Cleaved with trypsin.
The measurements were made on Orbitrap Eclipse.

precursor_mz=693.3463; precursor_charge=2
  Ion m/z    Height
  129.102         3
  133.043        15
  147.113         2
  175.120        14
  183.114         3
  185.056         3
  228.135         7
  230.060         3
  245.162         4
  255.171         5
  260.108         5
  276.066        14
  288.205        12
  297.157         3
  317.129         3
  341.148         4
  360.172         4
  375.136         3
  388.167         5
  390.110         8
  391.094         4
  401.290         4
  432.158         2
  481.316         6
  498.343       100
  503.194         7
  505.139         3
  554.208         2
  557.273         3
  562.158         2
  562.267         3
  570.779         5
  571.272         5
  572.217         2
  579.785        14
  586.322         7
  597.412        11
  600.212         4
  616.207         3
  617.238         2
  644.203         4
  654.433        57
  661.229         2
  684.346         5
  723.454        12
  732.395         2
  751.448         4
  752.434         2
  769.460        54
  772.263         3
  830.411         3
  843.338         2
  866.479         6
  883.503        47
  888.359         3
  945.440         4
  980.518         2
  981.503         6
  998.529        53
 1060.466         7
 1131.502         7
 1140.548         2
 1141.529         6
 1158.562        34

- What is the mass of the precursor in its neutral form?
  Neutral mass: 1384.678 Da; formula: (m/z − 1.00728) × 2.

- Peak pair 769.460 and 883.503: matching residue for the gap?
  For a gap of 114.043, the match is asparagine (N), with residue mass 114.043.

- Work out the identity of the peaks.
  y1 at 175.120, y2 at 288.205, y3 at 401.290, y4 at 498.343, y5 at 597.412, y6 at 654.433, y7 at 769.460, y8 at 883.503, y9 at 998.529, y10 at 1158.562, y10^2+ at 579.785, b3 at 228.135, b4 at 388.167, b5 at 503.194, b6 at 617.238, b9 at 888.359, y4-NH3 at 481.316, y7-NH3 at 752.434, y8-NH3 at 866.479, y9-H2O at 980.518, y9-NH3 at 981.503, y10-H2O at 1140.548, y10-NH3 at 1141.529, y10-H2O^2+ at 570.779, y10-NH3^2+ at 571.272, b6-NH3 at 600.212, b8-NH3 at 772.263, a4 at 360.172, p-H2O^2+ at 684.346, int. VC[Carbamidomethyl] at 260.108, int. C[Carbamidomethyl]D at 276.066, int. GVC[Carbamidomethyl] at 317.129, int. VC[Carbamidomethyl]D at 375.136, int. C[Carbamidomethyl]DN at 390.110, int. GVC[Carbamidomethyl]D at 432.158, int. C[Carbamidomethyl]DNN[Deamidated] at 505.139, imm. C(cam) at 133.043

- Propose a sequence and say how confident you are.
  AGVC[Carbamidomethyl]DNN[Deamidated]GVPIIR
Estimated confidence: 99%

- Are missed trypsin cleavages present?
  The peptide contains none.

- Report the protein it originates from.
  Outer envelope protein 80 (KIW84_057916, A0A9D4X4X6, Pisum sativum), residues 490 to 502.

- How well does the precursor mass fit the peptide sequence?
  The calculated m/z equals 693.3457; accordingly, the error equals +0.8 ppm.